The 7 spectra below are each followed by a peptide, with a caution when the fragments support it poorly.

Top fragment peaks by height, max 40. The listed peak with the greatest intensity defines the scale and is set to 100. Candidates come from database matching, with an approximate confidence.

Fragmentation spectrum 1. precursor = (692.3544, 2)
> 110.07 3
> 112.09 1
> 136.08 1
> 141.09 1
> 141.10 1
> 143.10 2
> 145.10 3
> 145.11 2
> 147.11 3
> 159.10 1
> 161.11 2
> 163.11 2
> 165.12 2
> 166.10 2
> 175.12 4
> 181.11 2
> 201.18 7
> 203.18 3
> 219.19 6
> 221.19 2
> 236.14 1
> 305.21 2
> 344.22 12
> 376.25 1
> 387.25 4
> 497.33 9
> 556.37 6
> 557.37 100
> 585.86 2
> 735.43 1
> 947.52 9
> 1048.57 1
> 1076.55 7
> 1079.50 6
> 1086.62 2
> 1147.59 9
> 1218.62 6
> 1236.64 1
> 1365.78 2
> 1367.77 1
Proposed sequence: (itraq8)-HRHPDEAAF
Reliability: confident
Chemical formula: C54[13C]7H90N19[15N]O17 | Calculated mass: 1382.6998 Da | Explained intensity: 17% | Bonds covered: 5 of 8 | Organism: Homo sapiens | Observed mass: 1382.694 Da
Peak identities:
mz,ion
735.43,b3
947.52,b5
1076.55,b6
1147.59,b7
1218.62,b8
110.07,H immonium
112.09,R-NH3 immonium
305.21,whole tag

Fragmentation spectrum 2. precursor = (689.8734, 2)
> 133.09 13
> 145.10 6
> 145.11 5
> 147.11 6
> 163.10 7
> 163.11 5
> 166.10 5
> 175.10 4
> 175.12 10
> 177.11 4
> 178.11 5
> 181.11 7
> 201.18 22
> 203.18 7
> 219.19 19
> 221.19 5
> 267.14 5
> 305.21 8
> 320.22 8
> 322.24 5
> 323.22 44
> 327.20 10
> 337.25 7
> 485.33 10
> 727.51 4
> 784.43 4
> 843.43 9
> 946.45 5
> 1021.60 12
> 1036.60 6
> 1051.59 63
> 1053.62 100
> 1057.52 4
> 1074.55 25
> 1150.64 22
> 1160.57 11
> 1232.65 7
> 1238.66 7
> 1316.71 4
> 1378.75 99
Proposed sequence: LDELRDEGK(itraq8)
Reliability: likely
Observed mass: 1377.732 Da
Peak identities:
mz,ion
1021.60,y6
1150.64,y7
1378.75,prec
305.21,whole tag

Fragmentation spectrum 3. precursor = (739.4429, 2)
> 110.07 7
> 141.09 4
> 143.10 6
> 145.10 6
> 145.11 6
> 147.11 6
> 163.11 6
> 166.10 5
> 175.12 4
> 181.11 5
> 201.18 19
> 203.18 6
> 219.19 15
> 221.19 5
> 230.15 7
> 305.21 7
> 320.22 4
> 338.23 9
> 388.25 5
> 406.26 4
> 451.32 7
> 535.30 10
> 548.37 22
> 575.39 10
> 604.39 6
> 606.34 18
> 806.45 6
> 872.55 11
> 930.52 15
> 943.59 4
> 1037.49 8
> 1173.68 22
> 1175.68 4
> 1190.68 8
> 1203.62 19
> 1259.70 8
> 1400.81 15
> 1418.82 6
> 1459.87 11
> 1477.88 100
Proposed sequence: (itraq8)-TEAPLNPK(itraq8)
Reliability: confident
Chemical formula: C52[13C]14H112N16[15N]2O19 | Calculated mass: 1476.8762 Da | Explained intensity: 44% | Bonds covered: 5 of 7 | Observed mass: 1476.871 Da
Peak identities:
mz,ion
451.32,y1
548.37,y2
872.55,y5
943.59,y6
406.26,b1
535.30,b2
606.34,b3
930.52,b6
1477.88,prec
305.21,whole tag

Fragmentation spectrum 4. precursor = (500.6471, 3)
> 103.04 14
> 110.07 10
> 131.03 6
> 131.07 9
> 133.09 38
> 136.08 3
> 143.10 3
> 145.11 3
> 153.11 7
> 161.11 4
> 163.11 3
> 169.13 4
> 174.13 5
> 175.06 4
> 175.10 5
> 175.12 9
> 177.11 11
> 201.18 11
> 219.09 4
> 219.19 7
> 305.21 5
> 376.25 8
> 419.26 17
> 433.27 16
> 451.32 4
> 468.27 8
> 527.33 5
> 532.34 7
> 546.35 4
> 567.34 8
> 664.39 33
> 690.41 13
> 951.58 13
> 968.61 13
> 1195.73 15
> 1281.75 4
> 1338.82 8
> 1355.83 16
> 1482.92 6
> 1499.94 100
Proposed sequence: (itraq8)-NIPTNLRVLR
Reliability: possible
Observed mass: 1498.919 Da
Peak identities:
mz,ion
175.12,y1
968.61,y8
419.26,b1
532.34,b2
951.58,y8-NH3
1195.73,b8-NH3
1499.94,prec
305.21,whole tag

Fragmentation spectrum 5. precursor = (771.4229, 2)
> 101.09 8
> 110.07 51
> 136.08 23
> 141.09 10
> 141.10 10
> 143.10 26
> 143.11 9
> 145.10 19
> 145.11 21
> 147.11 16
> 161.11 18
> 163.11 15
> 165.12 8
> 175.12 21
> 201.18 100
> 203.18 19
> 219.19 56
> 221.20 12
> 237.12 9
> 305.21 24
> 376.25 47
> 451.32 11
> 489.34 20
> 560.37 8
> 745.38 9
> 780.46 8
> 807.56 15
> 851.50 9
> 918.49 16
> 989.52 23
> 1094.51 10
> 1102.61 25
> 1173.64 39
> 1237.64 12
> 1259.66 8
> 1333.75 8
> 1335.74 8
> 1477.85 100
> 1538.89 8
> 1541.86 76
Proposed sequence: (itraq8)-AIAGYALAQM(ox)GR
Reliability: likely
Observed mass: 1540.831 Da
Peak identities:
mz,ion
175.12,y1
376.25,b1
489.34,b2
560.37,b3
780.46,b5
851.50,b6
918.49,y9-CH4SO
989.52,y10-CH4SO
1102.61,y11-CH4SO
1541.86,prec
136.08,Y immonium
305.21,whole tag

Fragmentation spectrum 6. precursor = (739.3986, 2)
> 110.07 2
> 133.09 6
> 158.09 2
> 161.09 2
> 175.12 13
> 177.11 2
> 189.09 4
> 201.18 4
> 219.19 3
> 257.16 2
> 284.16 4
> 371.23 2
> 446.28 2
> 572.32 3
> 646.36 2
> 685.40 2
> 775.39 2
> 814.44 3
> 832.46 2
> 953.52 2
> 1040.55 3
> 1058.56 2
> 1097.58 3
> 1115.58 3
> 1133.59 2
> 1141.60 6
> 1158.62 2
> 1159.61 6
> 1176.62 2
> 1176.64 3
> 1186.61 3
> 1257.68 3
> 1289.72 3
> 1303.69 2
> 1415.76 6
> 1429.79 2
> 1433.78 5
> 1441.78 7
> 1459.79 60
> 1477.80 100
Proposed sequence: (itraq8)-WHM(ox)VSATVAR
Reliability: possible
Observed mass: 1476.783 Da
Peak identities:
mz,ion
175.12,y1
446.28,y4
775.39,b3
1133.59,b7
1303.69,b9
158.09,y1-NH3
685.40,y7-H2O
832.46,y8-H2O
1115.58,b7-H2O
1477.80,prec
110.07,H immonium

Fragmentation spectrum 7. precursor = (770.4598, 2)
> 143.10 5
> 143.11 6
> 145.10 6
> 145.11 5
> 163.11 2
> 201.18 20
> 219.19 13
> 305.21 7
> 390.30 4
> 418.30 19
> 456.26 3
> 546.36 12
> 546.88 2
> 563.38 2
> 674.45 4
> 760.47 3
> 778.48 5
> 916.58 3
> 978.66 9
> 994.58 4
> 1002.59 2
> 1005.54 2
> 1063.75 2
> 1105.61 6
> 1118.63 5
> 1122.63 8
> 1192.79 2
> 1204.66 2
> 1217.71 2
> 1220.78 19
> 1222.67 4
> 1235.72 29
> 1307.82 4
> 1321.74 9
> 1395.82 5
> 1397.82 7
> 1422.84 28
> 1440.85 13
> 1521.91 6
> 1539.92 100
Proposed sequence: (itraq8)-IQK(itraq8)LESDV
Reliability: confident
Chemical formula: C54[13C]14H118N16[15N]2O21 | Calculated mass: 1538.9129 Da | Explained intensity: 55% | Bonds covered: 6 of 7 | Organism: Homo sapiens | Observed mass: 1538.905 Da
Peak identities:
mz,ion
994.58,y6
1122.63,y7
418.30,b1
978.66,b3
1220.78,b5
1307.82,b6
1422.84,b7
1105.61,y7-NH3
390.30,a1
1192.79,a5
1539.92,prec
674.45,QK(itraq8)L internal
305.21,whole tag

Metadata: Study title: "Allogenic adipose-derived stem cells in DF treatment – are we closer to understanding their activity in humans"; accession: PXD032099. The specimen is from Homo sapiens. enzyme=trypsin. Analysis was carried out on Q Exactive. The software merged each recognised isotope cluster into one peak at charge 1.